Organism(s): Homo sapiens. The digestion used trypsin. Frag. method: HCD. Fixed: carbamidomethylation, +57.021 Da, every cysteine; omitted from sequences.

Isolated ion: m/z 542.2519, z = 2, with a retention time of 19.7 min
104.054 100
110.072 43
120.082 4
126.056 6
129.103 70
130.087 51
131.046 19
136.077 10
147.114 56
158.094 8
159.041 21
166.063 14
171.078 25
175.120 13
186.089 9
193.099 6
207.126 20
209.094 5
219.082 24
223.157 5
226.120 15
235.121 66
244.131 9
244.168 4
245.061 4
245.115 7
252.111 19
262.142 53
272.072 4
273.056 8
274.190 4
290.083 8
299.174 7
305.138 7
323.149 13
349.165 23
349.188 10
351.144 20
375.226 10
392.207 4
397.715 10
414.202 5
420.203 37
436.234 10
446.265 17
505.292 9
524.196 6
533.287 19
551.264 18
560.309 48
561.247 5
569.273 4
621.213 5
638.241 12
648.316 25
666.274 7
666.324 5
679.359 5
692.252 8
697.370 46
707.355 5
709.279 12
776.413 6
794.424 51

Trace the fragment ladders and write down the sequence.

Precursor neutral mass is 1082.489 Da (m/z 542.2519, charge state 2+).

From the C-terminus, the y series, with water plus one proton (19.018) as its origin:
y1 147.114: +128.096 = K
y2 262.142: +115.028 = D
y3 375.226: +113.084 = L/I
y4 446.265: +71.039 = A
y5 560.309: +114.044 = N
y6 697.370: +137.061 = H
y7 794.424: +97.054 = P
Remainder from the last y ion to MH+: 289.07 = tentatively C(+57.02) + E, order unknown

b ladder as read from the N-terminus, with a proton (1.007) as the base:
b1 159.041: +158.034 = D with the terminal +43.01
b2 290.083: +131.042 = M
b4 524.196: +234.113 = tentatively A + Y, or F + S, or H + P, order unknown
b5 638.241: +114.045 = N
b6 709.279: +71.038 = A
Final b -> MH+ less water: 356.21 = a gap, not read here

Sequence matched: (+43.01)-DMPHNALDK (theoretical mass 1082.481 Da). Telling L from I takes more than these masses.

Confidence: 0.90
Peak identities:
104.05: imm M
129.10: y1-18
235.12: internal PH
147.11: y1
262.14: y2
130.09: y1-17
794.42: y7
560.31: y5
697.37: y6
110.07: imm H
420.20: internal PHNA
648.32: internal PHNALD
349.17: internal PHN
159.04: b1
207.13: internal PH-28
533.29: internal PHNAL
131.05: a1
252.11: internal HN
446.27: y4
323.15: internal HNA
638.24: b5
709.28: b6
397.72: y7(2+)
436.23: internal HNAL
349.19: y6(2+)
375.23: y3
186.09: internal NA
244.13: y2-18
158.09: internal NA-28
290.08: b2
692.25: b6-17
299.17: internal NAL
245.12: y2-17
524.20: b4
776.41: y7-18
621.21: b5-17
414.20: internal NALD
679.36: y6-18
272.07: b2-18